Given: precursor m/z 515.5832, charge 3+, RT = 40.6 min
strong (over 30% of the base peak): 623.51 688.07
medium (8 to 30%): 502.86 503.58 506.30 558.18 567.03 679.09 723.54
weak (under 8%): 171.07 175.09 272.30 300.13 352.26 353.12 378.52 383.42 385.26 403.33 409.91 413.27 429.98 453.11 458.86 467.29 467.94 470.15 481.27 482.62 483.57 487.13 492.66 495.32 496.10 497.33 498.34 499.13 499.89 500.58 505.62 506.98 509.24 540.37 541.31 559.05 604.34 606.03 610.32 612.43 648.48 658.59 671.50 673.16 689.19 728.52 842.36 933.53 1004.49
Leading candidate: VAELQADDYHLDR
Posterior probability: 0.99
Elemental formula: C66H101N19O24
Calculated mass: 1543.7267 Da
Precursor mass error: +0.7 ppm
Intensity explained: 76%
Backbone bonds with an ion: 8 of 12
Fragment matches: b2+ 171.07, b3+ 300.13, y5++ 352.26, b4+ 413.27, y7++ 467.29, y8++ 502.86, b9++ 503.58, b5+ 541.31, y9-NH3++ or y9-H2O++ 558.18, y9++ 567.03, y10++ 623.51, y11-H2O++ 679.09, y11++ 688.07, y12++ 723.54, b8+ 842.36

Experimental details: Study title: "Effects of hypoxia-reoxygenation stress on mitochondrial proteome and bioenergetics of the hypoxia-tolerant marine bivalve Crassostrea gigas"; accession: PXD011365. The biological source of the sample is Magallana gigas. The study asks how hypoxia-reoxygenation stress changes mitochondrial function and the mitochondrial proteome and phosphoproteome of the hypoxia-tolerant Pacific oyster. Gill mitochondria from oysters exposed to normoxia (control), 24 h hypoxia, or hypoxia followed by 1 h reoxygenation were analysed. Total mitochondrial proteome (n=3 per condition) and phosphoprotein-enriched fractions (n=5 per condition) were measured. Experimental condition: material: gill mitochondria. The digest was prepared with trypsin. Peptides were fragmented with CID. The fragment scans are low resolution (about ±0.5 m/z).